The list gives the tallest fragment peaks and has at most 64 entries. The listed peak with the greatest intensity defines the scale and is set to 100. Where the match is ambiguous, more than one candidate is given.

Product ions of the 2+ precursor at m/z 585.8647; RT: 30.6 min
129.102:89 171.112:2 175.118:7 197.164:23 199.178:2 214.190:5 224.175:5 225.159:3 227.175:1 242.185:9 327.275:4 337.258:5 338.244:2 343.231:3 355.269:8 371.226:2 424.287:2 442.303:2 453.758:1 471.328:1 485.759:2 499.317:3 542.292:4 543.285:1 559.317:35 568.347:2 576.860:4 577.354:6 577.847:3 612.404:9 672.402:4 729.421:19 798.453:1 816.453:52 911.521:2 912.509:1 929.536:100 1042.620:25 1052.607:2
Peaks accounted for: 171.112 -> int(GI), 175.118 -> y1, 199.178 -> int(IL-CO), 214.190 -> a2, 224.175 -> b2-H2O, 225.159 -> b2-NH3, 227.175 -> int(IL), 242.185 -> b2, 327.275 -> a3, 337.258 -> b3-H2O, 338.244 -> b3-NH3, 355.269 -> b3, 371.226 -> int(ILSG), 424.287 -> b4-H2O, 442.303 -> b4, 471.328 -> a5, 499.317 -> b5, 542.292 -> y5-NH3, 559.317 -> y5, 576.860 -> parent-H2O++, 612.404 -> b6, 672.402 -> y6, 729.421 -> y7, 816.453 -> y8, 911.521 -> y9-H2O, 912.509 -> y9-NH3, 929.536 -> y9, 1042.620 -> y10
Match: KILSGIPTSVR, probability 99%
Molecular formula: C52H95N15O15 | Calculated mass: 1169.7132 Da | Share of listed intensity explained: 71% | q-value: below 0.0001 | Protein's organism: Caenorhabditis elegans | Precursor neutral mass: 1169.715 Da

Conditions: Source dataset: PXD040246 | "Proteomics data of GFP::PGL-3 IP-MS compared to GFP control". The biological material was derived from Caenorhabditis elegans. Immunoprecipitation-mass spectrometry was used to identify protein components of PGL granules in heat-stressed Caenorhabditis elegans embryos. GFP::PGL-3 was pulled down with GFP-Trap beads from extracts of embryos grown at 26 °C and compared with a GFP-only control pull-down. Sample conditions: material: embryos; treatment: heat stress (26 °C); extract: GFP-Trap immunoprecipitation. Proteins were cut into peptides with trypsin. Acquisition: HCD on Orbitrap Exploris 480.